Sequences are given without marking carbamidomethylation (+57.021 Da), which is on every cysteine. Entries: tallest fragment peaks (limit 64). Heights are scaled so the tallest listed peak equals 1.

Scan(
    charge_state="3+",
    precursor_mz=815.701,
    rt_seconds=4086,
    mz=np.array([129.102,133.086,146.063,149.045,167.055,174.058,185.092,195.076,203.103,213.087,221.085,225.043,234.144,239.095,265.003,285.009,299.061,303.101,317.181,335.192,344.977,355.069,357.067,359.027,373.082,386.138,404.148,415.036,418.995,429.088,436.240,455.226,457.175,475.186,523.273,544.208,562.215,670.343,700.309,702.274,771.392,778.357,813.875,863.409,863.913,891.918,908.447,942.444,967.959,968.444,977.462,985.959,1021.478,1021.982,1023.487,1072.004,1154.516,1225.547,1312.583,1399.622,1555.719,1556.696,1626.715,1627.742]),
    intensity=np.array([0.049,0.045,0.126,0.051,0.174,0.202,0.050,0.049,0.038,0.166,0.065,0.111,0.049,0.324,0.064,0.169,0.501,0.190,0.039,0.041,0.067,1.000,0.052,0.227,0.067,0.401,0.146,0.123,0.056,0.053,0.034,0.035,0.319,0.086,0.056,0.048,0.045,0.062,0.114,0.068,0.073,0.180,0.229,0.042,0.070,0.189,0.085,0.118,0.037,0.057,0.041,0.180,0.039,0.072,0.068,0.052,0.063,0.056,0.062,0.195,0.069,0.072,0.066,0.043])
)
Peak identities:
129.10,y(1)-H2O+
146.06,a(1)+
174.06,b(1)+
185.09,internal-TT-H2O
203.10,internal-TT
234.14,y(2)+
303.10,b(2)+
317.18,y(3)-H2O+
335.19,y(3)+
386.14,b(3)-H2O+
404.15,b(3)+
436.24,y(4)+
457.18,b(4)-H2O+
475.19,b(4)+
523.27,y(5)+
544.21,b(5)-H2O+
562.22,b(5)+
670.34,y(6)+
700.31,y(13)++
702.27,b(7)-H2O+
771.39,y(7)+
778.36,y(15)++
813.88,y(16)++
863.41,y(17)++
863.91,y(17)++ 13C
891.92,y(18)++
908.45,y(8)+
942.44,y(19)++
985.96,y(20)++
1021.48,y(21)++
1021.98,y(21)++ 13C
1072.00,y(22)++
1154.52,y(10)+
1225.55,y(11)+
1312.58,y(12)+
1399.62,y(13)+
What it could be: {"(+42.01)-METASTGVAGVSSAMDHTFSTTSK": 0.99}
Modifications: acetylation on the N-terminus; Chemical formula: C100H161N27O40S2; Monoisotopic mass: 2444.0836 Da; Share of listed intensity explained: 50%; From protein: Reticulon-1 (RTN1, Q16799); Location: 75-98; Organism: Homo sapiens; Measured neutral mass: 2444.081 Da; Order not shown by the fragments: G10-V11, M15-D16, S23-K24

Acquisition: This sample is of Homo sapiens origin. The technique used to fragment the peptides was HCD.